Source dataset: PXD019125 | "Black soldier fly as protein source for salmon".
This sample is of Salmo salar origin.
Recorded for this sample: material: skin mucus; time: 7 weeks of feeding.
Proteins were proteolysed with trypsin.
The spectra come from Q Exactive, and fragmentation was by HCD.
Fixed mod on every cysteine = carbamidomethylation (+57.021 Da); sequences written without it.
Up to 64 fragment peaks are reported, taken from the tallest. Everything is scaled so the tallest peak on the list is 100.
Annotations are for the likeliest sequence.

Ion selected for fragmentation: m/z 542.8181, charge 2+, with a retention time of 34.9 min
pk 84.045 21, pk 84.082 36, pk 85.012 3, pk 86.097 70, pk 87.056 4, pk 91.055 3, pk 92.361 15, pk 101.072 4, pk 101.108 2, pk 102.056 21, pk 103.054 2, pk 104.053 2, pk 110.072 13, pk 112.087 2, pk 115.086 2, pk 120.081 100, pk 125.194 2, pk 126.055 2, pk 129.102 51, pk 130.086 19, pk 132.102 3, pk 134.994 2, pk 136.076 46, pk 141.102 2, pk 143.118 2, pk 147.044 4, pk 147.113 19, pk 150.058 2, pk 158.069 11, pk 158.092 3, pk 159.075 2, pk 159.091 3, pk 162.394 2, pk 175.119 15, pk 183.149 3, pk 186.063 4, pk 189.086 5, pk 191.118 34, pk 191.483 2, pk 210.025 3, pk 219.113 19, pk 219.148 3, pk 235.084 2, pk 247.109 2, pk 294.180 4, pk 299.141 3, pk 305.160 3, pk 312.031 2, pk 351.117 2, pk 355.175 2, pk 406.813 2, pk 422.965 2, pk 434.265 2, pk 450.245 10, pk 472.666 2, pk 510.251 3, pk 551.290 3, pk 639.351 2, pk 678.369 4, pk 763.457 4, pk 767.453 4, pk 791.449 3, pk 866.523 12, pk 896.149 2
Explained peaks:
  84.082 immonium K-NH3
  86.097 immonium L/I
  101.108 immonium K
  112.087 immonium R-NH3
  120.081 immonium F
  129.102 y1-H2O
  130.086 y1-NH3
  147.113 y1
  191.118 a2
  219.113 b2
  294.180 y2
  678.369 b6
  763.457 a7
  767.453 y6
  791.449 b7
  866.523 y7
First choice: AFVGRFIFK
Assignment confidence: 98%
Calculated monoisotopic mass: 1083.6229 Da | Error: -1.2 ppm | Intensity explained: 60% | Bonds covered: 5 of 8 | Order not shown by the fragments: A1-F2, G4-F6